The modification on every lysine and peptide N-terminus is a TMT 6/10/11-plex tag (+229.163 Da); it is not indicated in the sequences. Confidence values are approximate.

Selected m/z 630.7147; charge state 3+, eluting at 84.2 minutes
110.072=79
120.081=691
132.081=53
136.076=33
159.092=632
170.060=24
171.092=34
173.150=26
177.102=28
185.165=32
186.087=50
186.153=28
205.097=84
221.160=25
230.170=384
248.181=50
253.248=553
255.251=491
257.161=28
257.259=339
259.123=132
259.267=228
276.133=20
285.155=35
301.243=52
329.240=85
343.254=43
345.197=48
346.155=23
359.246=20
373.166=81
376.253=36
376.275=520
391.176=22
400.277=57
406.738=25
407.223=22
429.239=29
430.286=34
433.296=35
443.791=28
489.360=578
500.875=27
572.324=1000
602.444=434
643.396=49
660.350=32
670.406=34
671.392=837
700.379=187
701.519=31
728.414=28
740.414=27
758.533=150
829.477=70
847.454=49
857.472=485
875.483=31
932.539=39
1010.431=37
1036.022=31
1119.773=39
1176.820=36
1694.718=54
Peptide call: VAGDVWFGAGVILK
Chance of being right: 99%
Could also be: n/a
Mods: only the fixed ones
Molecular formula: C85[13C]8H146N18[15N]2O21
Backbone bonds with an ion: 10 of 13
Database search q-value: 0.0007
Taxon: Pisum sativum
Measured neutral mass: 1889.122 Da
Residues whose order the peaks leave open: G3-D4, F7-A9
Fragment matches: 572.324 is b4; 671.392 is b5; 120.081 is imm F; 159.092 is imm W; 489.360 is y2; 376.275 is y1; 857.472 is b6; 602.444 is y3; 230.170 is tag ion; 758.533 is y5; 329.240 is b1; 205.097 is internal FG; 829.477 is a6; 400.277 is b2; 301.243 is a1; 186.087 is internal GAG; 643.396 is a5; 285.155 is internal GAGV; 701.519 is y4; 177.102 is internal FG-CO; 391.176 is internal WFG; 359.246 is y1-NH3; 276.133 is internal FGA

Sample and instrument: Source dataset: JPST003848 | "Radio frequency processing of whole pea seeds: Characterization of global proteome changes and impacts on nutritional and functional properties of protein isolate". The origin of the sample is Lathyrus oleraceus subsp. oleraceus. Sample conditions: material: seed protein isolate. The protease here was trypsin. The mass spectrometer was Q Exactive.